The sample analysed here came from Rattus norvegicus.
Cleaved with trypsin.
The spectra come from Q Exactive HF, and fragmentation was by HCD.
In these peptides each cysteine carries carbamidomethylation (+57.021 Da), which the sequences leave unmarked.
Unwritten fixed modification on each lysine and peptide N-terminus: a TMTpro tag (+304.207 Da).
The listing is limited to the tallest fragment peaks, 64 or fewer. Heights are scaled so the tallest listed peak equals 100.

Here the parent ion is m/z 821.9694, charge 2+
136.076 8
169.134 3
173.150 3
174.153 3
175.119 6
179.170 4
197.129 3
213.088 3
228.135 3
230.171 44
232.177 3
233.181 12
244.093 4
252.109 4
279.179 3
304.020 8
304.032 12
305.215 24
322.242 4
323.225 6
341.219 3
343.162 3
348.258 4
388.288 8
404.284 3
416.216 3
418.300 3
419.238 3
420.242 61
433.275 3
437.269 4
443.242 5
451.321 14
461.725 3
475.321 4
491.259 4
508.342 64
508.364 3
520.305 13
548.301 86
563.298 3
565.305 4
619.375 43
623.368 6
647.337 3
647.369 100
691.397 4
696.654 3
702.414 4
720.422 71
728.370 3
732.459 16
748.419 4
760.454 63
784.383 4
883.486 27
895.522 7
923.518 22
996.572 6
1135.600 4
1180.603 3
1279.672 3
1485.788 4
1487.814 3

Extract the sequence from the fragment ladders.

The precursor is at m/z 821.9694, its charge is 2+, and its neutral mass is 1641.924 Da.

With water plus a proton (19.018) as the starting point, the y ladder from the C-terminus reads:
y1 451.321: +432.303 = K(+304.21)
y2 508.342: +57.021 = G
y3 623.368: +115.026 = D
y4 720.422: +97.054 = P
y5 883.486: +163.064 = Y
y6 996.572: +113.086 = L/I
The gap from the last y ion to the whole peptide (MH+) is 646.36, which corresponds to a stretch of undetermined residues

b series (read from the N-terminus; start 1.007, a proton):
b1 420.242: +419.235 = D with the terminal +304.21
b2 548.301: +128.059 = Q
b3 647.369: +99.068 = V
b4 760.454: +113.085 = L/I
b5 923.518: +163.064 = Y
b7 1135.600: +212.082 = possibly D + P
Interval from the last b ion to the full peptide (MH+ less H2O): 489.32 = possibly G + K(+304.21)

The matched peptide is DQVIYPDGK, calculated mass 1641.922 Da. The mass differences alone cannot distinguish L from I.

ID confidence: 99%
Ion assignments: immonium Y 136.08, internal PD 213.09, internal QV 228.14, cleaved tag 305.22, internal QVI 341.22, b1 420.24, y1 451.32, y2 508.34, a2 520.31, b2 548.30, a3 619.38, y3 623.37, b3 647.37, y4-H2O 702.41, y4 720.42, a4 732.46, b4 760.45, y5 883.49, a5 895.52, b5 923.52, y6 996.57, b7 1135.60